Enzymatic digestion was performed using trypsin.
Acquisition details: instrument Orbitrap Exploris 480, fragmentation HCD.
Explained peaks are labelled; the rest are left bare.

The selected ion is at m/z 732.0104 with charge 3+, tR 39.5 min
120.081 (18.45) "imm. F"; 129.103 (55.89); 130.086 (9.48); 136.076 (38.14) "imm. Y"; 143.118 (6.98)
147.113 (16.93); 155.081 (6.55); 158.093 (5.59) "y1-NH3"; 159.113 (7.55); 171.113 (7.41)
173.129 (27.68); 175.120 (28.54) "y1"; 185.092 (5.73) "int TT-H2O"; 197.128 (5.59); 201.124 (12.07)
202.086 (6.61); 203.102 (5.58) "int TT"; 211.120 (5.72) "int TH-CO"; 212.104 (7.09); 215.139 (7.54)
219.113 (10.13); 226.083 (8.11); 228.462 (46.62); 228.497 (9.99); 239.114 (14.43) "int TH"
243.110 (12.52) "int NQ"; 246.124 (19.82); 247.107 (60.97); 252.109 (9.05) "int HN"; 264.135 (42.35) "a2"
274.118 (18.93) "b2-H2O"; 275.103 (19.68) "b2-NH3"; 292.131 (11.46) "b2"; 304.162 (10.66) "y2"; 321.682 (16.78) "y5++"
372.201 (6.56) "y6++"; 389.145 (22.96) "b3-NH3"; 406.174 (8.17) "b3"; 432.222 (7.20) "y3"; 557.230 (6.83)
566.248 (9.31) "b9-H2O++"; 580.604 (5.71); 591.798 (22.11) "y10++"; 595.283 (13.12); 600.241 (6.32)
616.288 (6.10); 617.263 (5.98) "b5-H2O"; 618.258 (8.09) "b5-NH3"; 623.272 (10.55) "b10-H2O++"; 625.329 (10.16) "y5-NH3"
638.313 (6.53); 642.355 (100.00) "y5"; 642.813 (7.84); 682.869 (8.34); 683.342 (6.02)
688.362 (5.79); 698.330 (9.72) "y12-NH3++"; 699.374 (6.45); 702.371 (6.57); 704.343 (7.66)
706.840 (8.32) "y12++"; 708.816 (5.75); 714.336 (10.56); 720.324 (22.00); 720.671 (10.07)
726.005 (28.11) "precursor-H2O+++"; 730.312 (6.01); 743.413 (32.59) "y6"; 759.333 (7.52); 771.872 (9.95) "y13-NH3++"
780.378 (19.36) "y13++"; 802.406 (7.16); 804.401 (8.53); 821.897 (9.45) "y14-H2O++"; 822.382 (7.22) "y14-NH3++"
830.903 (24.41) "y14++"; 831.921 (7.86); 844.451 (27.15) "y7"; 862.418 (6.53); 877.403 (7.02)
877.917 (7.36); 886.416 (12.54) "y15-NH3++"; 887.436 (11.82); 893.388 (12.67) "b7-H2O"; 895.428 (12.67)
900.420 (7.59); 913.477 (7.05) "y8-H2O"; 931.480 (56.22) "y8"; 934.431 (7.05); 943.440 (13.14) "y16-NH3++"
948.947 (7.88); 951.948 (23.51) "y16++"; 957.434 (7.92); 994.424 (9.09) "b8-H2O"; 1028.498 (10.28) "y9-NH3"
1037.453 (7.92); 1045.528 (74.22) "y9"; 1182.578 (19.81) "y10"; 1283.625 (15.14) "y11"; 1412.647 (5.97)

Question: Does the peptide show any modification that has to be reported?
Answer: No reportable modification.

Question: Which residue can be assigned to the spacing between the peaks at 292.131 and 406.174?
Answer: A gap of 114.043 fits asparagine (N), residue mass 114.043.

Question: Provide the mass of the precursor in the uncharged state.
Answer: 2193.009 Da, from (m/z − 1.00728) × 3.

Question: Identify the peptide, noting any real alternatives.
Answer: QYNQTFETHNSTTPLQER [secure]

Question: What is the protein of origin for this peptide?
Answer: Centromere protein N (CENPN, Q96H22), residues 208 to 225.

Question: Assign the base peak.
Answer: The signal at m/z 642.355 corresponds to y5, namely the last 5 residues (PLQER), charge 1+.

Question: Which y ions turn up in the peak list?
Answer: y1, y2, y3, y5, y6, y7, y8, y9, y10, y11, y12, y13, y14 and y16.

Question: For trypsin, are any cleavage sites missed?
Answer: None.